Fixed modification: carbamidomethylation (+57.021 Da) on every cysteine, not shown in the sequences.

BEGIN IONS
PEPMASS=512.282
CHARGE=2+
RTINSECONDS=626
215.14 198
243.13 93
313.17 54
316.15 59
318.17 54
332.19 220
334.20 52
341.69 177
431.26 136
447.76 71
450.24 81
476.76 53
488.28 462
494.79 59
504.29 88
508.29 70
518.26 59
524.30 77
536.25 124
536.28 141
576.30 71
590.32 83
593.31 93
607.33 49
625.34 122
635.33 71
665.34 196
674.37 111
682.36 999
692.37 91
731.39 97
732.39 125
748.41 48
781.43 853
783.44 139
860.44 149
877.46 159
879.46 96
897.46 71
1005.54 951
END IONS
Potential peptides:
* ELVGHGVGQK | very strong, 99%
Formula: C44H74N14O14 | Calculated monoisotopic mass: 1022.5509 Da | Explained intensity: 65% | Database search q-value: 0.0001 | Protein match: Methionine aminopeptidase (map, A0A1M5FWJ4) | Organism: Flavobacterium johnsoniae
Peaks accounted for: 332.19 = y3 +GQK; 431.26 = y4 +V; 488.28 = y5 +G; 625.34 = y6 +H; 313.17 = y6 2+; 682.36 = y7 +G; 341.69 = y7 2+; 781.43 = y8 +V; 447.76 = y9 2+ +L; 536.28 = b5; 593.31 = b6 +G; 692.37 = b7 +V; 877.46 = b9 +GQ; 665.34 = y7-NH3; 518.26 = b5-H2O; 674.37 = b7-H2O; 731.39 = b8-H2O; 860.44 = b9-NH3; 215.14 = a2; 508.29 = a5

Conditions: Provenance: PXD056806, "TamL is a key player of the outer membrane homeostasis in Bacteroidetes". This sample is of Flavobacterium johnsoniae origin. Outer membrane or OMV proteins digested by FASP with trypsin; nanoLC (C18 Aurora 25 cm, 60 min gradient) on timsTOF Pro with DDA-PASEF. Sample details: medium: CYE medium. Protein cleavage by trypsin. The measurements were made on timsTOF Pro.